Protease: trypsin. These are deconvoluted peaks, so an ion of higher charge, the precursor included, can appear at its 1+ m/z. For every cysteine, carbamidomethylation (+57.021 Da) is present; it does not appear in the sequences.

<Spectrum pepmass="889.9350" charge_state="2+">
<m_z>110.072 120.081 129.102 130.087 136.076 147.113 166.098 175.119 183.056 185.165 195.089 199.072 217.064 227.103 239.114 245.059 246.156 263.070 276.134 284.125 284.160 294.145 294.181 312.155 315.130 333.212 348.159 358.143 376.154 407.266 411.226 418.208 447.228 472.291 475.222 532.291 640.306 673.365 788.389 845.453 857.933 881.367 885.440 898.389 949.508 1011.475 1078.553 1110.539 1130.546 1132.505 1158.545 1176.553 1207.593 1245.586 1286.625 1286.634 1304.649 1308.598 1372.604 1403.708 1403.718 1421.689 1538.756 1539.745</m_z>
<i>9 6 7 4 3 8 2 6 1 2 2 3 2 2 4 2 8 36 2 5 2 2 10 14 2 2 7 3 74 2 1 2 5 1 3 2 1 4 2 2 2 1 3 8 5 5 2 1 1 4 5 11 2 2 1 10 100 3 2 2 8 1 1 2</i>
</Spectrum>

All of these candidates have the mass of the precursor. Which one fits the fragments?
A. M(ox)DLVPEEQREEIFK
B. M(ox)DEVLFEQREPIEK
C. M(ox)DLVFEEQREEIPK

A, which is M(ox)DLVPEEQREEIFK.

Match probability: 99%
What each peak is:
120.081	immonium F
129.102	y1-H2O
130.087	y1-NH3
147.113	y1
199.072	b2-CH4SO
227.103	int PE
245.059	b2-H2O
263.070	b2
294.181	y2
312.155	b3-CH4SO
348.159	a3
358.143	b3-H2O
376.154	b3
407.266	y3
411.226	b4-CH4SO
447.228	a4
475.222	b4
640.306	int PEEQR
857.933	p-CH4SO++
949.508	y7
1078.553	y8
1207.593	y9
1286.634	y10-H2O
1304.649	y10
1372.604	b11
1403.718	y11
1421.689	b12-CH4SO